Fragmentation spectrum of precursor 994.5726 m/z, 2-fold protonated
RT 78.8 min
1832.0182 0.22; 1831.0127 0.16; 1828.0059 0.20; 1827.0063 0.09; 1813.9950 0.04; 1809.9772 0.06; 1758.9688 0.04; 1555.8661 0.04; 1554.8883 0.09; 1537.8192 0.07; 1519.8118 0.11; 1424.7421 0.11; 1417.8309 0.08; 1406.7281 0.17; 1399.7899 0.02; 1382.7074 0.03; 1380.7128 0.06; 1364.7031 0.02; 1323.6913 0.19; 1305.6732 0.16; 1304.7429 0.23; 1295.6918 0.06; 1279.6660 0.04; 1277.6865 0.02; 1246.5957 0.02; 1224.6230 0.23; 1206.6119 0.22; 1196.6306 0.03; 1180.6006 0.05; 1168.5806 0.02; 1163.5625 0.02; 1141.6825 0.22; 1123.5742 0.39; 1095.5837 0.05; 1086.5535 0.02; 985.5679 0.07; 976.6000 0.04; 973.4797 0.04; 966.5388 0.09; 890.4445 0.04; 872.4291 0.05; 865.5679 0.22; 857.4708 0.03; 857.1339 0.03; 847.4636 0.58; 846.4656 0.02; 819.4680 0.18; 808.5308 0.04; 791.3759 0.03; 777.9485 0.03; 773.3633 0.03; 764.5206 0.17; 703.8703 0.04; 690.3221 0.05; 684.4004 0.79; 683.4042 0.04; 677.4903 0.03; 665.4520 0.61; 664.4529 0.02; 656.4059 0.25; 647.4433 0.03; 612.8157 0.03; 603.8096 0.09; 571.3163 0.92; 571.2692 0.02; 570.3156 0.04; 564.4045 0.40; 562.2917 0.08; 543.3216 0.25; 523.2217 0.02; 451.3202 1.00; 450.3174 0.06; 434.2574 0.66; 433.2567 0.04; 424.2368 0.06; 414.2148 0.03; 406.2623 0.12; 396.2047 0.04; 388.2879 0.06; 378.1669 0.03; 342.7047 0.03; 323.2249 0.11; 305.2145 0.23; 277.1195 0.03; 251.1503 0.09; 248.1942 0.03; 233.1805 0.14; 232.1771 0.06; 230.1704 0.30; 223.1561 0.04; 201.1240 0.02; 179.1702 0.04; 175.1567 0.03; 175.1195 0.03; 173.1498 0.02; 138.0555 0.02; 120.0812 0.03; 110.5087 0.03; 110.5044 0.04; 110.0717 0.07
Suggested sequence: [TMTpro]-EHLYFETVTIK[TMTpro] [0.99]
Theoretical neutral mass: 1987.1276 Da
Matched intensity: 76%
Backbone bonds with an ion: 9 of 10
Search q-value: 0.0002
Annotation: y1 +K[TMTpro] = 451.3202; y2 +I = 564.4045; y3 +T = 665.4520; y4 +V = 764.5206; y5 +T = 865.5679; y7 +FE = 1141.6825; y8 +Y = 1304.7429; y9 +L = 1417.8309; y10 +H = 1554.8883; y10 2+ = 777.9485; b1 +[TMTpro]-E = 434.2574; b2 +H = 571.3163; b3 +L = 684.4004; b4 +Y = 847.4636; b6 +FE = 1123.5742; b6 2+ = 562.2917; b7 +T = 1224.6230; b7 2+ = 612.8157; b8 +V = 1323.6913; b9 +T = 1424.7421; b10 +I = 1537.8192; y3-H2O = 647.4433; y6-H2O = 976.6000; b7-H2O = 1206.6119; b7-H2O 2+ = 603.8096; b8-H2O = 1305.6732; b9-H2O = 1406.7281; b9-H2O 2+ = 703.8703; b10-H2O = 1519.8118; a1 = 406.2623; a2 = 543.3216; a3 = 656.4059; a4 = 819.4680; a6 = 1095.5837; a7 = 1196.6306; a8 = 1295.6918; parent-H2O 2+ = 985.5679; TV internal = 201.1240; HL-CO internal = 223.1561; HL internal = 251.1503; FE internal = 277.1195; FET internal = 378.1669; HLY internal = 414.2148; Imm-H = 110.0717; Imm-F = 120.0812; tag ion = 305.2145

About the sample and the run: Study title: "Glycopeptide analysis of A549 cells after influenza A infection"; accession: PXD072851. Conditions of this sample: organism: Homo sapiens; influenza A virus; strain: A549; material: cells; fraction: F13. Digestion protease: trypsin. Which fragmentation method? HCD.